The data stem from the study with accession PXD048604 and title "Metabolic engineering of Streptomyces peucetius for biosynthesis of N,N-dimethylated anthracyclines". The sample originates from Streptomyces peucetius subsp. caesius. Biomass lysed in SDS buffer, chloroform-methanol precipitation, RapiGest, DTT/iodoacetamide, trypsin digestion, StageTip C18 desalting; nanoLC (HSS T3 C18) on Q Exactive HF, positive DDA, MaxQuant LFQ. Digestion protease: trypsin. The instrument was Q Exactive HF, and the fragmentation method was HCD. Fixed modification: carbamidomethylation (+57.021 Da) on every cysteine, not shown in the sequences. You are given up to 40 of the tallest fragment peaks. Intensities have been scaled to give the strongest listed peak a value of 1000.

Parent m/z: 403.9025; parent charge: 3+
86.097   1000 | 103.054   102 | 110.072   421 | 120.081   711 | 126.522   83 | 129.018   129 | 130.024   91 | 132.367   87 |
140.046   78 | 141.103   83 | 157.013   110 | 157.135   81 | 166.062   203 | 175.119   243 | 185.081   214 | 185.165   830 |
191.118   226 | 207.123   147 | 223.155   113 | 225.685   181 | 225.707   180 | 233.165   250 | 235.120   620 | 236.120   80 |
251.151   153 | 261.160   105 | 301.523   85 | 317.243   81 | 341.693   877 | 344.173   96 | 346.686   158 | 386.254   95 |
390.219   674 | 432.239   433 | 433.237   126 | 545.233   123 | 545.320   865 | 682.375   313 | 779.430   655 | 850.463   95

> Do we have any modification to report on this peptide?
Nope.

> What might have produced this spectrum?
VLFAPHLAWR, 0.99

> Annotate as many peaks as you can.
y1: 175.119
y3: 432.239
y4: 545.320
y5: 682.375
y5^2: 341.693
y6: 779.430
y6^2: 390.219
y7: 850.463
y2-NH3: 344.173
a2: 185.165
int. PH-CO: 207.123
int. HL-CO: 223.155
int. LF-CO: 233.165
int. PH: 235.120
int. HL: 251.151
int. LF: 261.160
immonium L/I: 86.097
immonium H: 110.072
immonium F: 120.081